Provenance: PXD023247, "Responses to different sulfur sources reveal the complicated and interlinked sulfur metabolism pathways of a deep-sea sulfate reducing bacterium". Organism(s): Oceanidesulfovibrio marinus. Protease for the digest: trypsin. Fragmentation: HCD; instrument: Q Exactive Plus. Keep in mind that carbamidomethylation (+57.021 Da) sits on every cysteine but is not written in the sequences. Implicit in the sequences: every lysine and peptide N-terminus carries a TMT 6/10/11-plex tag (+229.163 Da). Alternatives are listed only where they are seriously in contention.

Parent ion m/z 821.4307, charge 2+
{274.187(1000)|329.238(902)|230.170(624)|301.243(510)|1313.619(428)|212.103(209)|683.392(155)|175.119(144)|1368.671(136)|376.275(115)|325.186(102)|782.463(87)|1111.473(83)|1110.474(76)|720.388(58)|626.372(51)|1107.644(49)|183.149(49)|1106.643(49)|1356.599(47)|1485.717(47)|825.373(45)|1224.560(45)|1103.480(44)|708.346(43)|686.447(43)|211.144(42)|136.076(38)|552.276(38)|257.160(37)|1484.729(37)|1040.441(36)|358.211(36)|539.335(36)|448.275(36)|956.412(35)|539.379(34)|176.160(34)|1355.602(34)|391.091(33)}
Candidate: VPLFMGSEYDVR
Confidence: high, 99%
Calculated monoisotopic mass: 1640.8435 Da | Mass error: +2.0 ppm | Explained intensity: 74% | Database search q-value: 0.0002 | From protein: Fructose-1,6-bisphosphatase class 1 (fbp, A0A6P1ZK35) | Taxon: Oceanidesulfovibrio marinus | Residues the ladder does not order: P2-L3, G6-E8, Y9-D10
Peak labels: {"y1": 175.119, "y2": 274.187, "y4": 552.276, "y7": 825.373, "y8": 956.412, "y9": 1103.480, "y11": 1313.619, "b1": 329.238, "b3": 539.379, "b4": 686.447, "b10": 1368.671, "y2-NH3": 257.160, "a1": 301.243, "internal-PL-CO": 183.149, "internal-PL": 211.144, "internal-PLF": 358.211, "immonium Y": 136.076, "whole tag": 230.170}
Likely co-fragmented peptide: AFSGQCDDLMPNIVGSYK [z=3] - y1 376.275, b2 448.275, y2 539.335, y3 626.372, y4 683.392, b5 720.388, y5 782.463, y8 1106.643, b8 1110.474